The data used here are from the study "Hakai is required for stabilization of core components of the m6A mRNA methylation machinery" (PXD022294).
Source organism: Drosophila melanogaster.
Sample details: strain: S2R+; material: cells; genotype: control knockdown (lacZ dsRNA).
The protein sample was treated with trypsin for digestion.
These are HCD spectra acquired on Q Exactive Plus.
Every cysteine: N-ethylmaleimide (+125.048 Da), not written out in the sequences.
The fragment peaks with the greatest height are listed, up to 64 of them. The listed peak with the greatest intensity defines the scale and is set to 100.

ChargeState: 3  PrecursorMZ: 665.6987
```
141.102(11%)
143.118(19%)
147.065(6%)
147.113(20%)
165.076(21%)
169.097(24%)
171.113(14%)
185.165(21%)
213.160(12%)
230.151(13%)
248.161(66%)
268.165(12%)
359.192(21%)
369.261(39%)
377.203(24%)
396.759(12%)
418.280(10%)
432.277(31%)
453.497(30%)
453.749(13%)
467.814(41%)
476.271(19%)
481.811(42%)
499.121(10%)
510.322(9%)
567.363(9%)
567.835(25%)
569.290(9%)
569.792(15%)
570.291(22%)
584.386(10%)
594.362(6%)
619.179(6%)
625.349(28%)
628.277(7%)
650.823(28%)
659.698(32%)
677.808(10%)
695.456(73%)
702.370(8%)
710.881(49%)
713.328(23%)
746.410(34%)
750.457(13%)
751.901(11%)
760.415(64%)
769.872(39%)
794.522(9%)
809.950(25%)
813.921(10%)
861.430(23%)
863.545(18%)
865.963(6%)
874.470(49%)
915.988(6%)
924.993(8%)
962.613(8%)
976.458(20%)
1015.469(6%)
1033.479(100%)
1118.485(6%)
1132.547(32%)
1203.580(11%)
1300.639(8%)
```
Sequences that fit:
1. VLRPTKPAVGDDGNVVETK (99%)
Calculated monoisotopic mass: 1994.0797 Da
Precursor mass error: -2.7 ppm
Explained intensity: 79%
Cleavages seen: 15 of 18
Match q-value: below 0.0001
From protein: Dynein heavy chain, cytoplasmic (Dhc64C, P37276)
Organism: Drosophila melanogaster
Measured neutral mass: 1994.074 Da
Residues whose order the peaks leave open: V1-L2, P4-T5, G13-N14
Marked peaks: 147.11 -> y1+ +K, 248.16 -> y2+ +T, 377.20 -> y3+ +E, 476.27 -> y4+ +V, 746.41 -> y7+ +GNV, 861.43 -> y8+ +D, 976.46 -> y9+ +D, 1033.48 -> y10+ +G, 1132.55 -> y11+ +V, 1203.58 -> y12+ +A, 1300.64 -> y13+ +P, 650.82 -> y13++, 813.92 -> y16++ +PTK, 213.16 -> b2+ +VL, 369.26 -> b3+ +R, 567.36 -> b5+ +PT, 695.46 -> b6+ +K, 396.76 -> b7++ +P, 863.55 -> b8+ +A, 432.28 -> b8++, 962.61 -> b9+ +V, 481.81 -> b9++, 510.32 -> b10++ +G, 567.84 -> b11++ +D, 625.35 -> b12++ +D, 710.88 -> b14++ +GN, 760.42 -> b15++ +V, 809.95 -> b16++ +V, 874.47 -> b17++ +E, 924.99 -> b18++ +T, 230.15 -> y2-H2O+, 359.19 -> y3-H2O+, 1015.47 -> y10-H2O+, 702.37 -> b14-NH3++, 751.90 -> b15-NH3++, 865.96 -> b17-NH3++, 915.99 -> b18-H2O++, 185.17 -> a2+, 659.70 -> precursor-H2O+++, 141.10 -> internal-PA-CO, 143.12 -> internal-AV-CO, 169.10 -> internal-PA, 171.11 -> internal-AV, 268.17 -> internal-PAV, 594.36 -> internal-PTKPAV